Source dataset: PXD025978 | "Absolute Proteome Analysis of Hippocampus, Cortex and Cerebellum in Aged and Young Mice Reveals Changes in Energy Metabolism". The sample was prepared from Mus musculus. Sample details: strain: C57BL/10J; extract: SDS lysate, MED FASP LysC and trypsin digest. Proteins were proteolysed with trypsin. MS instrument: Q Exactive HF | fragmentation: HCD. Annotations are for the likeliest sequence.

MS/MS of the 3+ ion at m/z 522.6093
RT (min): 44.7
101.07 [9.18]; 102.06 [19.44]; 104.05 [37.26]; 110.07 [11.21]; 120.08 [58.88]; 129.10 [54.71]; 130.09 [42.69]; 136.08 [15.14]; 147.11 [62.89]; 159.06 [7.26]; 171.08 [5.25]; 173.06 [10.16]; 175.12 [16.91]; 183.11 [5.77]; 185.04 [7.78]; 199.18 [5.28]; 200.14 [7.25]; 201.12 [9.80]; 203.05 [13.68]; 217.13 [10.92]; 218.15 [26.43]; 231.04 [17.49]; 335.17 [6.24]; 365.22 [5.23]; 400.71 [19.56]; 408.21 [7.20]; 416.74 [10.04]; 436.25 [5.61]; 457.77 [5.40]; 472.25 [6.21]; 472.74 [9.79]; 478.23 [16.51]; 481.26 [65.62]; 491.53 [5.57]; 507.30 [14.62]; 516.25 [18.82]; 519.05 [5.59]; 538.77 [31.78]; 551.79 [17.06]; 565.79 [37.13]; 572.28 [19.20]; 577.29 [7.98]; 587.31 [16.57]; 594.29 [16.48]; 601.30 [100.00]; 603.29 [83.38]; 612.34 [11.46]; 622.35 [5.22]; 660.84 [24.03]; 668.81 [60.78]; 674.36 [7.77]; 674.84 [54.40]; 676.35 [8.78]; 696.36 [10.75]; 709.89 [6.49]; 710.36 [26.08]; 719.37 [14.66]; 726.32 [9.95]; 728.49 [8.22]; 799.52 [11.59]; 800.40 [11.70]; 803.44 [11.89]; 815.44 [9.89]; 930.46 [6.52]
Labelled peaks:
| m/z | ion |
|---|---|
| 102.06 | E immonium |
| 104.05 | M immonium |
| 120.08 | F immonium |
| 129.10 | y(1)-H2O |
| 130.09 | y(1)-NH3 |
| 147.11 | y(1) |
| 183.11 | y(3)(2+) |
| 200.14 | y(2)-H2O |
| 201.12 | y(2)-NH3 |
| 218.15 | y(2) |
| 365.22 | y(3) |
| 408.21 | b(6)(2+) |
| 436.25 | y(4) |
| 472.74 | b(7)(2+) |
| 516.25 | b(8)(2+) |
| 565.79 | b(9)(2+) |
| 601.30 | b(10)(2+) |
| 622.35 | y(6) |
| 674.84 | b(11)(2+) |
| 696.36 | y(12)-H2O(2+) |
| 710.36 | b(12)(2+) |
Best match: RRMLEEESVAFAK - 0.99
Modified residues: none
Calculated monoisotopic mass: 1564.8032 Da
Error: +1.9 ppm
Bond coverage: 7 of 12
Protein's organism: Mus musculus
Measured neutral mass: 1564.806 Da
Residues whose order the peaks leave open: R1-E6